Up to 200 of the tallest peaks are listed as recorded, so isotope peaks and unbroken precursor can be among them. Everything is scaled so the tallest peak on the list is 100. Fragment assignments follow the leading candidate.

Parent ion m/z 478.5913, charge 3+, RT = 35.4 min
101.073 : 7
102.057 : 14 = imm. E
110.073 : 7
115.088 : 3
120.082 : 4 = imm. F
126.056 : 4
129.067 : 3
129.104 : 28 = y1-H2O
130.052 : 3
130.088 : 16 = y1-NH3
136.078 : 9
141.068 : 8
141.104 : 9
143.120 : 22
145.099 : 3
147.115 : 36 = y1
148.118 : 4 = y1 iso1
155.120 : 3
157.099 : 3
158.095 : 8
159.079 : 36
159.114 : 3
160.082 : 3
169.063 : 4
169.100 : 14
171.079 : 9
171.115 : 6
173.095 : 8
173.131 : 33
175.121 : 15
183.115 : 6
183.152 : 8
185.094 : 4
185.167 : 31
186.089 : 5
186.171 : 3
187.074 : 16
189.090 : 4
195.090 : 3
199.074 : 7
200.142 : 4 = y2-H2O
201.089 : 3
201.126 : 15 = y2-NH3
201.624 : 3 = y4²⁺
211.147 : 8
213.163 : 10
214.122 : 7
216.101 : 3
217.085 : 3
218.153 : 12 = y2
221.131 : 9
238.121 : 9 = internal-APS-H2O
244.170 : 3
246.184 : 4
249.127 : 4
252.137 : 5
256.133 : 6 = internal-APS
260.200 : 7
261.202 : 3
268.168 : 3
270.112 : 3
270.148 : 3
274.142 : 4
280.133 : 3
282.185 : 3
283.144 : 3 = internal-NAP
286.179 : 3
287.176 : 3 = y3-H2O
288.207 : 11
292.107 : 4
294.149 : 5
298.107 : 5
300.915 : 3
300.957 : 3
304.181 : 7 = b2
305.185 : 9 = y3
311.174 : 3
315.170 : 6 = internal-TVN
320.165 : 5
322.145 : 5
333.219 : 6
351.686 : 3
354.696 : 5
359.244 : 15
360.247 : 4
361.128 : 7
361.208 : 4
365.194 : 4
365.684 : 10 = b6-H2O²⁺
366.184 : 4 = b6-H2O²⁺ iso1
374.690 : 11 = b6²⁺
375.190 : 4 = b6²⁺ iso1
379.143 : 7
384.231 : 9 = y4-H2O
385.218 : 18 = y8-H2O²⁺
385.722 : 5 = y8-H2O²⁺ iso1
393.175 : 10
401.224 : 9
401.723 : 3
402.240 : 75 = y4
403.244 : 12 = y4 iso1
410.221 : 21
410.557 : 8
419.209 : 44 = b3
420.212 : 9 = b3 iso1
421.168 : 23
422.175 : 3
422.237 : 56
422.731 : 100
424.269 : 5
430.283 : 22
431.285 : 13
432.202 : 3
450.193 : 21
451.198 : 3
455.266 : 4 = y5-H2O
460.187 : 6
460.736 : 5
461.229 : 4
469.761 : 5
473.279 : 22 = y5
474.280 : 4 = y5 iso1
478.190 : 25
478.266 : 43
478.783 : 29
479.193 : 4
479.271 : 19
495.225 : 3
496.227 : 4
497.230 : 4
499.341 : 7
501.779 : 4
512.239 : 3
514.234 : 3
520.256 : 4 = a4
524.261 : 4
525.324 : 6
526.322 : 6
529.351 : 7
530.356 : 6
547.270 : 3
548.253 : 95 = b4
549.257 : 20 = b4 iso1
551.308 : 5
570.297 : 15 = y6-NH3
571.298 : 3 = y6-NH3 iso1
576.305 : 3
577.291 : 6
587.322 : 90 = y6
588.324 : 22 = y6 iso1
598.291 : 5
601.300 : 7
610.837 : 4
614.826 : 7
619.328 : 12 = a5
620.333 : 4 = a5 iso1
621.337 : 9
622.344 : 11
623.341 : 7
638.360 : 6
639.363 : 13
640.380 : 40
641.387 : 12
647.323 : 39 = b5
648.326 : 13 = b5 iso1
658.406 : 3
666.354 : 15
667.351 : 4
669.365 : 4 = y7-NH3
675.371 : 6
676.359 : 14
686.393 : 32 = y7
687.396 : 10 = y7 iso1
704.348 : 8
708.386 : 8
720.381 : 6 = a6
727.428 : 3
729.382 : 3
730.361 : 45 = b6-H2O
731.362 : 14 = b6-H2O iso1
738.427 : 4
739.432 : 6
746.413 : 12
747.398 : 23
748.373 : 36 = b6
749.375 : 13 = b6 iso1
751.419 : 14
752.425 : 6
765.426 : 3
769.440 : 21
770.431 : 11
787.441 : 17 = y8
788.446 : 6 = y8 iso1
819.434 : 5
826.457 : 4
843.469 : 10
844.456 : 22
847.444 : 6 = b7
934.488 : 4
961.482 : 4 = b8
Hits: {"RFN[Deamidated]EVTVNAPSAK": 0.90}
PTMs: deamidation on N3; Formula: C62H100N18O21; Calculated monoisotopic mass: 1432.7310 Da; Precursor error: +14.6 ppm; Matched intensity: 41%; Backbone bonds with an ion: 11 of 12; Order taken from the database: R1-F2

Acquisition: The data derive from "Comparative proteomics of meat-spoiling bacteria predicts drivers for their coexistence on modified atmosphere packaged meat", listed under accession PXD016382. Experimental condition: material: bacterial cells; medium: meat simulation medium; time: exponential growth phase. The proteins had been digested by trypsin. Instrument: Q Exactive HF-X (fragmentation by HCD).